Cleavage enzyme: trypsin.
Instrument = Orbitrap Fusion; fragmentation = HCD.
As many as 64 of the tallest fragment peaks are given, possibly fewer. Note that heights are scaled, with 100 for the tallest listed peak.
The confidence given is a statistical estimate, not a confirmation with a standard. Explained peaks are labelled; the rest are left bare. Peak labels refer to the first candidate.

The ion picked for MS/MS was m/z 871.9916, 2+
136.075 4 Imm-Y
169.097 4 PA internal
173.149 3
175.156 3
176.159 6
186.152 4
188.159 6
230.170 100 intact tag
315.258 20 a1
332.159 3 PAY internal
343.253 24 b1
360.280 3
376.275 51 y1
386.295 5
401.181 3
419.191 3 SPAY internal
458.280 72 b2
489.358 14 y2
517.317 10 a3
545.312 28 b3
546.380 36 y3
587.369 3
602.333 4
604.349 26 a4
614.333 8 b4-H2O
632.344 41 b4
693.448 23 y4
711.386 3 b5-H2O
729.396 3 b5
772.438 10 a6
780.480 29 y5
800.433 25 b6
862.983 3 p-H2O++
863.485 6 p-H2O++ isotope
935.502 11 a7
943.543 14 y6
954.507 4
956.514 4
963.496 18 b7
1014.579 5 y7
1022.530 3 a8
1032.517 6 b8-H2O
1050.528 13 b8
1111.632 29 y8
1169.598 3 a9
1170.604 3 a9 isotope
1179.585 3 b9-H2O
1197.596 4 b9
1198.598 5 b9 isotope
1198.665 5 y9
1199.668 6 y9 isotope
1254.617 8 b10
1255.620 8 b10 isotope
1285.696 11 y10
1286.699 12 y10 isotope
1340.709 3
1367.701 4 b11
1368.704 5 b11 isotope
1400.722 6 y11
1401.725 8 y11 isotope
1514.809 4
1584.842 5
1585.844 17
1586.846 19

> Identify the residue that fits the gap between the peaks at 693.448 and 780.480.
Observed 87.032, residue mass 87.032, matched to serine (S).

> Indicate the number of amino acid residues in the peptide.
It contains 12 residues.

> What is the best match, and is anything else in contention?
(+229.16)-LDSSPAYSFGLK(+229.16)
Probability: 99%

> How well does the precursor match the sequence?
The theoretical value, m/z 871.9901, yields a relative error of +1.7 ppm.